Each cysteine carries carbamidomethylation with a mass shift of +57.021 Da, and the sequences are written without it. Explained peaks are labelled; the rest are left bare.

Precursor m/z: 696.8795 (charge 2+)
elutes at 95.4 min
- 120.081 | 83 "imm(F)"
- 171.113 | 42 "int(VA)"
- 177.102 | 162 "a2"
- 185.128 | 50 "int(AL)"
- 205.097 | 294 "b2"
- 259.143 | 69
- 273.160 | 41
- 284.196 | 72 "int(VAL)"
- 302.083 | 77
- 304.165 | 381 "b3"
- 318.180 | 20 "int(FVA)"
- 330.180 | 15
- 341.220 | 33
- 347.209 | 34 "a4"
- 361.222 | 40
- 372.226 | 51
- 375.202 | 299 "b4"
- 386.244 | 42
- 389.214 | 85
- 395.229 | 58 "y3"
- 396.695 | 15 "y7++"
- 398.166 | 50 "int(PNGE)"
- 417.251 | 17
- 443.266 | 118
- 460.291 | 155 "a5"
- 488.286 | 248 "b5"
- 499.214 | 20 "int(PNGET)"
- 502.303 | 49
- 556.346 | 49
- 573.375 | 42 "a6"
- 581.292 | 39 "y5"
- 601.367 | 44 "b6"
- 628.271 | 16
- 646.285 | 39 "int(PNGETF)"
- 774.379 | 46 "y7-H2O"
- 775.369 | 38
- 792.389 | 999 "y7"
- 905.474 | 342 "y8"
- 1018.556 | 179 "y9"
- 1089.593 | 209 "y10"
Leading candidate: GFVALLPNGETFK
Probability: 0.99
Error: -0.3 ppm; Bonds covered: 7 of 12; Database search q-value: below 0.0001

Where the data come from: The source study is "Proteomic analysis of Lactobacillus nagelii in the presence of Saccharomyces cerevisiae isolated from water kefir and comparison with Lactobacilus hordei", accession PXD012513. Recorded for this sample: organism: Liquorilactobacillus hordei; strain: TMW 1.1822; material: whole culture cells; treatment: none (single culture); time: 10 hour; medium: water kefir medium. Protease for the digest: trypsin. Precursors were fragmented using HCD; instrument: Q Exactive HF.